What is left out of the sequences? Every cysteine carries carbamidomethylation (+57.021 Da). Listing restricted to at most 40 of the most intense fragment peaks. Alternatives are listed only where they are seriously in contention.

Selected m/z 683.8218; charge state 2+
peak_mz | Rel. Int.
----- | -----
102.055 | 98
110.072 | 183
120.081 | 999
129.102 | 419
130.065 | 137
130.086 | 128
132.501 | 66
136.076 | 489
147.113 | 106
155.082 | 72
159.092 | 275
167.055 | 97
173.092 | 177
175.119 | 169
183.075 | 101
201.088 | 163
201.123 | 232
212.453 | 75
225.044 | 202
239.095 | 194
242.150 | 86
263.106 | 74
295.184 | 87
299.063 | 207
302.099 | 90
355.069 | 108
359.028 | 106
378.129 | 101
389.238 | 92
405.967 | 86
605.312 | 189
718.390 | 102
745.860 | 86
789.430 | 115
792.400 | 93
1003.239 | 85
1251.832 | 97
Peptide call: EAFDDAITDLEK
Est. probability: 99%
Chemical formula: C59H91N13O24
Theoretical neutral mass: 1365.6300 Da
Error: -0.7 ppm
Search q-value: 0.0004
Source protein: 14-3-3 domain-containing protein (RRG08_023379, A0AAE1BD22)
Protein's organism: Elysia crispata
Precursor neutral mass: 1365.629 Da
Residues the ladder does not order: E1-A2, F3-D5, T8-D9, L10-E11
Fragment ions: [(102.06, "a1"), (120.08, "imm(F)"), (129.10, "y1-H2O"), (130.09, "y1-NH3"), (147.11, "y1"), (173.09, "a2"), (183.08, "b2-H2O"), (201.09, "b2"), (302.10, "int DDA"), (378.13, "int FDD"), (389.24, "y3"), (605.31, "y5"), (718.39, "y6"), (789.43, "y7")]

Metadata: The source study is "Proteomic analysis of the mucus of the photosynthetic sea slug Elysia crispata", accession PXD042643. Sample source (organism): Elysia crispata. Recorded for this sample: material: mucus; time: adult. Protease for the digest: trypsin. The mass spectrometer used was Q Exactive, with HCD as the fragmentation method.